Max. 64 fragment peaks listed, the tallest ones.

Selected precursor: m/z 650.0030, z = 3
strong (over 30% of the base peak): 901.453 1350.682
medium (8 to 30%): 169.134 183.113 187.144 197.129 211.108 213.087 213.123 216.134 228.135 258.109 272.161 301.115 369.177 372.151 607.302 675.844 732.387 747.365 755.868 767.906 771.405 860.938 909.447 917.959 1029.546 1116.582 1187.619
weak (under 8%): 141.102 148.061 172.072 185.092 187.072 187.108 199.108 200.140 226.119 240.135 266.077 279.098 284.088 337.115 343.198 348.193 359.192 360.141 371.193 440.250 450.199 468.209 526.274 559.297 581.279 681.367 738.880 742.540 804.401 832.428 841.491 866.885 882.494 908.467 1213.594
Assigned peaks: y1 at 148.061; y6 at 804.401; y7 at 901.453; y8 at 1029.546; y9 at 1116.582; y10 at 1187.619; y11 at 1350.682; y11^2+ at 675.844; y12^2+ at 732.387; y13^2+ at 767.906; y15^2+ at 860.938; y16^2+ at 917.959; b2 at 228.135; b8 at 832.428; y16-17^2+ at 909.447; b2-17 at 211.108; b5-17 at 468.209; a2 at 200.140; internal-NG at 172.072; internal-GE at 187.072; internal-SK at 216.134; internal-GEA at 258.109; internal-NGE at 301.115; internal-AIY at 348.193; internal-GEAI at 371.193; internal-NGEA at 372.151
First choice: INGEAIYASKPWRVQSE [99%]
Elemental formula: C87H134N24O27
Monoisotopic mass: 1946.9850 Da
Cleavages seen: 11 of 16
Protein match: Tissue alpha-L-fucosidase (Fuca1, Q99LJ1)
Position in protein: 350-366
Order not fixed by the main ion series: G3-E4, W12-S16

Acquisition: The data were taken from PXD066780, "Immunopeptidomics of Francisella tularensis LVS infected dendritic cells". Digestion: none; peptides measured without protease treatment. The instrument was Q Exactive.